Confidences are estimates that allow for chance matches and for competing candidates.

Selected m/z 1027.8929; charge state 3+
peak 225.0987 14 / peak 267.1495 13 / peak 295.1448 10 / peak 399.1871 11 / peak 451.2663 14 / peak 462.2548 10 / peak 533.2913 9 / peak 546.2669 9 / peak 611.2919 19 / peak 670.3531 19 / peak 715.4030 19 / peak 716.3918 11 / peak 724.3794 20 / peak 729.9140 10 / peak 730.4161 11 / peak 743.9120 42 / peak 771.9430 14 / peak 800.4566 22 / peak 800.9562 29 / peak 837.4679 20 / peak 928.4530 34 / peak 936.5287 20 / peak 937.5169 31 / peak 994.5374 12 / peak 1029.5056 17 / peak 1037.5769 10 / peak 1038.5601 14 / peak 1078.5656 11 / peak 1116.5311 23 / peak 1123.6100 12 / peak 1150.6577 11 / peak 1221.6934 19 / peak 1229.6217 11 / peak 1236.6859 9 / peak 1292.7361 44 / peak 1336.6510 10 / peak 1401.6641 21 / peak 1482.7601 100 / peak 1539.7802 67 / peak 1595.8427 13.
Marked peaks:
internal-SH 225.0987
y5(2+) 267.1495
b4 451.2663
y4 462.2548
y5 533.2913
b5 611.2919
y6 670.3531
b6 724.3794
b13(2+) 743.9120
b14(2+) 800.4566
b14(2+) 13C 800.9562
b7 837.4679
b8 936.5287
y9 937.5169
b9 1037.5769
y10 1038.5601
b10 1150.6577
b11 1221.6934
b12 1292.7361
y14 1482.7601
y15 1595.8427
Candidate peptides:
1. LLSHC[Carbamidomethyl]LLVTLAAH[Carbamidomethyl]LPAEFTPAVHASLDK (prob. 0.70)
2. another sequence or form (prob. 0.30)

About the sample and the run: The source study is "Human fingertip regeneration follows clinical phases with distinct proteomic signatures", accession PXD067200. The analysed material came from Homo sapiens. Sample conditions: material: wound fluid; clinical group: fingertip amputation wound; treatment: silicone finger cap. Digestion was done with trypsin. The experiment used Q Exactive HF as its mass spectrometer.